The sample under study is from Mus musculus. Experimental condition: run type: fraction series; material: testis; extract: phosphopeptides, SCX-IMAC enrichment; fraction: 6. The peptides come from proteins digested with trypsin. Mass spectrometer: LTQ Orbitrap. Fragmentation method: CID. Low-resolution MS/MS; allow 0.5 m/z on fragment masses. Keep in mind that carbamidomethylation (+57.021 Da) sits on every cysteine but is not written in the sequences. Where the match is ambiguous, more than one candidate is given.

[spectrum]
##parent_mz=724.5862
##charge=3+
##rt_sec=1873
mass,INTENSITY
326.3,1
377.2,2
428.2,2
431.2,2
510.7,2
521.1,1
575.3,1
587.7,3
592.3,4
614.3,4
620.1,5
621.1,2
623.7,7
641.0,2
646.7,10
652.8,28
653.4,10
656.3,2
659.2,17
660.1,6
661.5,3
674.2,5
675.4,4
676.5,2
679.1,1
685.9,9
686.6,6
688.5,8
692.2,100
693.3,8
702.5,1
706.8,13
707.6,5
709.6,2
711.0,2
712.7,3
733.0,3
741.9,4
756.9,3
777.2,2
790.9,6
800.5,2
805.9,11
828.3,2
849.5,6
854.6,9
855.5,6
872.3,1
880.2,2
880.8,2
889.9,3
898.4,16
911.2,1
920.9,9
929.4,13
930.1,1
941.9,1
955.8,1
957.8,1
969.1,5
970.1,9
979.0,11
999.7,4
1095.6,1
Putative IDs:
#1 SECSGAS[+79.9663]S[+79.9663]PECEVERGDR - confident
Error: +1.6 ppm; Explained intensity: 52%; Bonds covered: 5 of 17; Organism: Mus musculus; Observed mass: 2170.737 Da; Residues whose order the peaks leave open: S1-E2, G5-A6, P9-R18
Fragment matches: 377.2 b3, 592.3 b6, 614.3 y5-H2O, 623.7 y10++, 646.7 y16-H2O+++, 652.8 y16+++, 692.2 prec-H3PO4+++, 741.9 y12-H3PO4++, 790.9 y12++, 805.9 y14-H3PO4++, 849.5 y15-H3PO4++, 854.6 y14++, 898.4 y15++, 929.4 y16-H3PO4++